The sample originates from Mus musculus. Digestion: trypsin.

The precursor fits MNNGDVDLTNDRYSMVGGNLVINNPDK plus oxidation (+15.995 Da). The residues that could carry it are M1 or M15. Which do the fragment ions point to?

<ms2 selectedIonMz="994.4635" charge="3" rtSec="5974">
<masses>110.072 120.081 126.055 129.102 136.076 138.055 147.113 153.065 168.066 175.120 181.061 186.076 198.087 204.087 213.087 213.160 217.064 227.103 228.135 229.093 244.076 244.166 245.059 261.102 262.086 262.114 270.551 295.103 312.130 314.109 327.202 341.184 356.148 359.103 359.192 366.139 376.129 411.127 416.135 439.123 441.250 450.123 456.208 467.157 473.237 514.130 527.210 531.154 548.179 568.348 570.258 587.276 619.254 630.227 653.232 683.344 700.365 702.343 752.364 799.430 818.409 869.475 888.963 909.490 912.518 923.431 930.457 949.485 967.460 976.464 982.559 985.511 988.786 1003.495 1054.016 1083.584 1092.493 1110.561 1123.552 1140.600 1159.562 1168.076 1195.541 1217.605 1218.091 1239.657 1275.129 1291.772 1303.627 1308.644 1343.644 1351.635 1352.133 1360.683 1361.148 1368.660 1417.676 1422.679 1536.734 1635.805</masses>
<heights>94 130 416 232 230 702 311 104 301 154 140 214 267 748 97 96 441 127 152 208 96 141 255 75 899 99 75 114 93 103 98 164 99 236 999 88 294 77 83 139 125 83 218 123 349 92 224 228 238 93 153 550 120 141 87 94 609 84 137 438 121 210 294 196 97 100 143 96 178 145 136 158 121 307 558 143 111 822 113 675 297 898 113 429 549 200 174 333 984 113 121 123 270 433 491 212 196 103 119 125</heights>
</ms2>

The site is M1, that is, M[Oxidation]NNGDVDLTNDRYSMVGGNLVINNPDK. Modification at M1 explains b2 at 262.086, y21^2 at 1168.076 and y24^2 at 1303.627; modification at M15 does not.

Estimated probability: 99%
Fragment assignments:
y1	147.11
y3	359.19
y4	473.24
y5	587.28
y6	700.37
y7	799.43
y8	912.52
y10	1083.58
y11	1140.60
y12	1239.66
y16^2	888.96
y18^2	1003.50
y19^2	1054.02
y20^2	1110.56
y21^2	1168.08
y22^2	1217.61
y23^2	1275.13
y24^2	1303.63
y26^2	1417.68
b2	262.09
b3	376.13
b5	548.18
y1-H2O	129.10
y3-H2O	341.18
y4-NH3	456.21
y5-NH3	570.26
y6-NH3	683.34
y21-NH3^2	1159.56
b2-CH4SO	198.09
b2-H2O	244.08
b2-NH3	245.06
b3-CH4SO	312.13
b3-NH3	359.10
b5-NH3	531.15
b6-NH3	630.23
b25-H2O^2	1351.64
b25-NH3^2	1352.13
parent-NH3^3	988.79
PD internal	213.09
LV internal	213.16
NL internal	228.14
NN internal	229.09
NLV internal	327.20
VINN internal	441.25
Imm-Y	136.08